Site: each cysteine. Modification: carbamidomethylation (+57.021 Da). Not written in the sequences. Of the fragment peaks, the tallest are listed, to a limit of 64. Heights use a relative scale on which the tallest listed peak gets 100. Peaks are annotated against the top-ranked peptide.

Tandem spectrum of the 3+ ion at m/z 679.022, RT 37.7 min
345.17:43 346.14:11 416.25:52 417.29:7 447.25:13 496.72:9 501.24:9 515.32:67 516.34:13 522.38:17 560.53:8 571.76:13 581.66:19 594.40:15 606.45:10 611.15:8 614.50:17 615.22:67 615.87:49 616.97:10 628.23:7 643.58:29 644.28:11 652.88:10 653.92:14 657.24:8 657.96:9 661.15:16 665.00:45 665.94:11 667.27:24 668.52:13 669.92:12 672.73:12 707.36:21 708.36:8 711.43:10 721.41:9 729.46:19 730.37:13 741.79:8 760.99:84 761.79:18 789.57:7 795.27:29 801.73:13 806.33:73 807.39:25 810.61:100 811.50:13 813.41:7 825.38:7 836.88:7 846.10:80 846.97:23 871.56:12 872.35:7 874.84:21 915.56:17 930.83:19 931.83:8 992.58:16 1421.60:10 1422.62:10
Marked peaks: 345.17 y3, 416.25 y4, 417.29 y4 isotope, 447.25 b4, 496.72 b9++, 515.32 y5, 516.34 y5 isotope, 522.38 y10++, 594.40 b5, 606.45 y12-H2O++, 614.50 y6, 615.22 y12++, 653.92 b12++, 665.00 y13++, 707.36 b6, 708.36 b6 isotope, 711.43 b13++ or y7-H2O, 721.41 y14++, 729.46 y7, 760.99 b14++, 795.27 y15++, 806.33 b7, 807.39 b7 isotope, 810.61 b15++, 836.88 b16-H2O++, 846.10 b16++, 915.56 y9, 930.83 b18++, 992.58 b9, 1421.60 b13, 1422.62 b13 isotope
Sequence: LFGEFLVN(deam)AQGEDVVAGIR
P(correct): 95%
Molecular formula: C92H143N23O29 | Intensity explained: 68% | Bond coverage: 12 of 18 | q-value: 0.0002 | Neutral mass: 2034.044 Da | Stretches of unproven order: L1-E4, N8-A9, G11-E12, G17-I18

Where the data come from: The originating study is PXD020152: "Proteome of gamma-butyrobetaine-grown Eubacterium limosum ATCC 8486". In terms of species, the sample is from Eubacterium limosum. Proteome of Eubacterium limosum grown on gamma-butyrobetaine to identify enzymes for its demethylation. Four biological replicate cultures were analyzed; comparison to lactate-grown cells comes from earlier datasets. Sample conditions: strain: ATCC 8486; genome: CP019962.1; material: cells; treatment: gamma-butyrobetaine as growth substrate; dose: 50 mM; medium: defined anaerobic low salt medium. Digestion: trypsin. What were the spectra measured on? Orbitrap Fusion. MS2 resolution: low (0.5 m/z tolerance).